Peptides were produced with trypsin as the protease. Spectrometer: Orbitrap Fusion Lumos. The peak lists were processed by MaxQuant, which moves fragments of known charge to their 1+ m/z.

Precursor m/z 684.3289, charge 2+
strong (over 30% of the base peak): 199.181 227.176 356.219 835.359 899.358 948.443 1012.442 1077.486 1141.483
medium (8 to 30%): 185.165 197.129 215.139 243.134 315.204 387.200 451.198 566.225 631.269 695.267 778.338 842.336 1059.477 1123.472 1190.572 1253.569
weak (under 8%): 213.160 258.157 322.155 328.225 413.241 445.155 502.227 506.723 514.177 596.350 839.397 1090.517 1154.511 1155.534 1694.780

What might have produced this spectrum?
ILEIGFEDEM(ox)R (0.99)

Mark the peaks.
m/z 835.36: y7-CH4SO
m/z 899.36: y7
m/z 199.18: a2
m/z 227.18: b2
m/z 1077.49: y9-CH4SO
m/z 948.44: y8-CH4SO
m/z 1012.44: y8
m/z 1141.48: y9
m/z 356.22: b3
m/z 695.27: y5
m/z 243.13: int(LE)
m/z 778.34: y6-CH4SO
m/z 215.14: int(LE-CO)
m/z 842.34: y6
m/z 566.23: y4
m/z 451.20: y3
m/z 387.20: y3-CH4SO
m/z 1123.47: y9-H2O
m/z 1190.57: y10-CH4SO
m/z 631.27: y5-CH4SO
m/z 322.16: y2
m/z 502.23: y4-CH4SO
m/z 328.23: a3
m/z 413.24: int(LEIG)
m/z 258.16: y2-CH4SO
m/z 506.72: y8++

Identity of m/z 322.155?
Peak at m/z 322.155, assigned y2: the last 2 residues (MR), charge 1+.

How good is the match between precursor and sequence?
A theoretical m/z of 684.3292 puts the error at -0.5 ppm.

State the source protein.
ATP-dependent RNA helicase HAS1 (HAS1, Q03532), residues 201 to 211.